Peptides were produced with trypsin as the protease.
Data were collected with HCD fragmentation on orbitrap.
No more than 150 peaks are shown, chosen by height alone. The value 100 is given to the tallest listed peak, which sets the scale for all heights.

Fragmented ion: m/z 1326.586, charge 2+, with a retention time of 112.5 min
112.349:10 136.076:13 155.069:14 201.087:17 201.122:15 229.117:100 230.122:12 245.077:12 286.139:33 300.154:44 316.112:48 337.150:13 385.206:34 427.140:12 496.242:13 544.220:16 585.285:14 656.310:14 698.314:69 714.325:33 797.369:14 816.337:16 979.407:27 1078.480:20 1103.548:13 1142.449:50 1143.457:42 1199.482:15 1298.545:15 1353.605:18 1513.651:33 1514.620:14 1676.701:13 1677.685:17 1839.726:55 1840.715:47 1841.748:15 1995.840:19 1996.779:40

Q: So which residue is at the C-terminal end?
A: That is glycine (G).

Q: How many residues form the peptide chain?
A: Its length is 24 residues.

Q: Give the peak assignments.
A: [(337.150, "y4"), (698.314, "y7 +PYT"), (797.369, "y8 +V"), (1078.480, "y11 +GSH"), (1353.605, "y13 +FQ"), (1513.651, "y14 +C[Carbamidomethyl]"), (1676.701, "y15 +Y"), (1995.840, "y18 +GVY"), (229.117, "b2 +VE"), (300.154, "b3 +A"), (544.220, "b5 +ED"), (714.325, "b7 +LG"), (201.122, "a2"), (201.087, "int(EA)"), (245.077, "int(ED)"), (286.139, "int(DLG)"), (316.112, "int(AED)"), (385.206, "int(DLGV)"), (136.076, "imm(Y)"), (230.122, "b2 13C")]

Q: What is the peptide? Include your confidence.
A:
  VEAEDLGVYYC[Carbamidomethyl]FQGSHVPYTFGGG - confident, 99%

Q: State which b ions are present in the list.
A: b2, b3, b5 and b7.